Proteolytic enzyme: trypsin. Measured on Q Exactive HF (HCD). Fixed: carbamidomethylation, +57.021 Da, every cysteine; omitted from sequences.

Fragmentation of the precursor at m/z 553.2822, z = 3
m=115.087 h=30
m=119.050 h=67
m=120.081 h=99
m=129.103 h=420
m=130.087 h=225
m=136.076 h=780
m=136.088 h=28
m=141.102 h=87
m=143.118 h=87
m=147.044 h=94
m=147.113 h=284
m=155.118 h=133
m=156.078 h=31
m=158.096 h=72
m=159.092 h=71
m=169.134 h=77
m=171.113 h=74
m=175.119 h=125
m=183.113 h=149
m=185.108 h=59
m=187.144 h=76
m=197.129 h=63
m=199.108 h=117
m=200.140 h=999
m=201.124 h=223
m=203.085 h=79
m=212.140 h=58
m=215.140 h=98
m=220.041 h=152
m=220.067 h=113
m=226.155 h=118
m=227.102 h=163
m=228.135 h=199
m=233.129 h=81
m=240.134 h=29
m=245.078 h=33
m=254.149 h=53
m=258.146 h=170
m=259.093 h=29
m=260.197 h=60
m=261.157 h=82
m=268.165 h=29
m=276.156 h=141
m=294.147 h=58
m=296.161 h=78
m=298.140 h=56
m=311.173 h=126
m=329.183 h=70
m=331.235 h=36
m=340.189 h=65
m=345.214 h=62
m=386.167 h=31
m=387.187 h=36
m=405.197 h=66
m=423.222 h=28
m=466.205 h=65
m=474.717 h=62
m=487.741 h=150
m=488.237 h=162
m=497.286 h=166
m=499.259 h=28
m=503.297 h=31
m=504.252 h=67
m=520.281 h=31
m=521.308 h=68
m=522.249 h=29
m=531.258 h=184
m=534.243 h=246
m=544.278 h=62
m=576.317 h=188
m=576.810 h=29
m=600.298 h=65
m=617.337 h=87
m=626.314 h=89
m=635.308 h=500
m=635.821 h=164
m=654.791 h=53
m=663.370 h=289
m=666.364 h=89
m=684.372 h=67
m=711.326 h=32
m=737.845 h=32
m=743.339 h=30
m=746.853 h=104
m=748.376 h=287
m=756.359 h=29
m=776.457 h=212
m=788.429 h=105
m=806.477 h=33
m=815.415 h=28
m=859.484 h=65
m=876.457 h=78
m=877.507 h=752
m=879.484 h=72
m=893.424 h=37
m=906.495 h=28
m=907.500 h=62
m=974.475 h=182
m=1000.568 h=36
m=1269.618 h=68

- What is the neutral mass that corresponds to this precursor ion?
  1656.825 Da, where the mass equals 3 times (m/z − 1.00728).

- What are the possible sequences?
  YPKPPTPELTEEEK (0.99)

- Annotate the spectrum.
  129.10 is y1-H2O+, 130.09 is y1-NH3+, 136.08 is Imm-Y, 147.11 is y1+, 233.13 is a2+, 258.15 is y2-H2O+, 276.16 is y2+, 296.16 is internal PPT, 340.19 is internal PEL, 387.19 is y3-H2O+, 405.20 is y3+, 487.74 is y8++, 521.31 is internal PKPPT, 534.24 is y4+, 626.31 is y11-H2O++, 635.31 is y11++, 666.36 is b6-H2O+, 684.37 is b6+, 748.38 is y6+, 756.36 is b13++, 893.42 is b8-NH3+, 974.48 is y8+, 1269.62 is y11+
Looks chimeric with: NITLSSGTALK [z=2] - 228.14 is b2+, 260.20 is y2+, 329.18 is b3+, 331.24 is y3+, 663.37 is y7+, 776.46 is y8+, 877.51 is y9+